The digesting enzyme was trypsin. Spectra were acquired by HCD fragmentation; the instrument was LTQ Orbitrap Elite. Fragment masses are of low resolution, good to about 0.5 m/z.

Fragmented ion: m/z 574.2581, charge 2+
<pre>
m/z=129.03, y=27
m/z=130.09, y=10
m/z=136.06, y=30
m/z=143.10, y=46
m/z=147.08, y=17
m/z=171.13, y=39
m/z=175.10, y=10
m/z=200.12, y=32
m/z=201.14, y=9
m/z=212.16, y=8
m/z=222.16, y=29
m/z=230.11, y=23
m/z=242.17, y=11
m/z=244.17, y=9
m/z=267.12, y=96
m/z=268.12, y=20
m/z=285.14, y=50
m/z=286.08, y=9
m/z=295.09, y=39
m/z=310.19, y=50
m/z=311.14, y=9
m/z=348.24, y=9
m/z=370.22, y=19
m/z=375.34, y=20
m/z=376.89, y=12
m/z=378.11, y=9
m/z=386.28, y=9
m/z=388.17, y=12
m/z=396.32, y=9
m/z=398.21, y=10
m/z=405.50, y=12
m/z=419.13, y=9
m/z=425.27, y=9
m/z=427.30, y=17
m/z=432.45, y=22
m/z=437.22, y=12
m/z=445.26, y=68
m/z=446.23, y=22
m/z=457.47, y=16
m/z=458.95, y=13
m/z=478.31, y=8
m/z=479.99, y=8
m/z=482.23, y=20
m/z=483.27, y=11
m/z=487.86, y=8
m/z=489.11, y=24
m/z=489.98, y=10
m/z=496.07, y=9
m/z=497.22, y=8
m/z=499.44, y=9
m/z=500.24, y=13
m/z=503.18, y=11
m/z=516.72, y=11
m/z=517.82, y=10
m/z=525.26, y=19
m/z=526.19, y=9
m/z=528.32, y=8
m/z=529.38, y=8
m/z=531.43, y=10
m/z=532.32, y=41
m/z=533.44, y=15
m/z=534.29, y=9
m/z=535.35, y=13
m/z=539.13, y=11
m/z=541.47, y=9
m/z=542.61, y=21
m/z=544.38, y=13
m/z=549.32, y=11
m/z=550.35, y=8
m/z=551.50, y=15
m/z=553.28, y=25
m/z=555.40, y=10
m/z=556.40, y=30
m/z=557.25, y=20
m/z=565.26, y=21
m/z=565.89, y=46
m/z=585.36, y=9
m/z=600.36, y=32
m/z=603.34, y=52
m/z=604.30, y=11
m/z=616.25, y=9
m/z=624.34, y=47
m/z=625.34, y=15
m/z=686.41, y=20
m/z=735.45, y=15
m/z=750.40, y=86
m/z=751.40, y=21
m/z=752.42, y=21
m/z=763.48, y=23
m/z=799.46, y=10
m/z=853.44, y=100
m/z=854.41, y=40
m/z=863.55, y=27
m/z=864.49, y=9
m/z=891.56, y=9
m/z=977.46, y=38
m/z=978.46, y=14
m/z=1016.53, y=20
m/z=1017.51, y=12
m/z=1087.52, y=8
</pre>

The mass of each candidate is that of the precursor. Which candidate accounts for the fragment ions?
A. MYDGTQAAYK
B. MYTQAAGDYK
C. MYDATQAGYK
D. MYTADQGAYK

Which one? B, MYTQAAGDYK. Matched b and y ion counts: 6 for A, 13 for B, 7 for C and 10 for D.

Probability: 99%
Marked peaks: 136.06 (Imm-Y), 147.08 (y_1), 267.12 (a_2), 295.09 (b_2), 310.19 (y_2), 376.89 (y_7(2+)), 396.32 (b_3), 425.27 (y_3), 482.23 (y_4), 553.28 (y_5), 565.26 (precursor-H2O(2+)), 624.34 (y_6), 625.34 (y_6 iso1), 752.42 (y_7), 853.44 (y_8), 854.41 (y_8 iso1), 1016.53 (y_9), 1017.51 (y_9 iso1)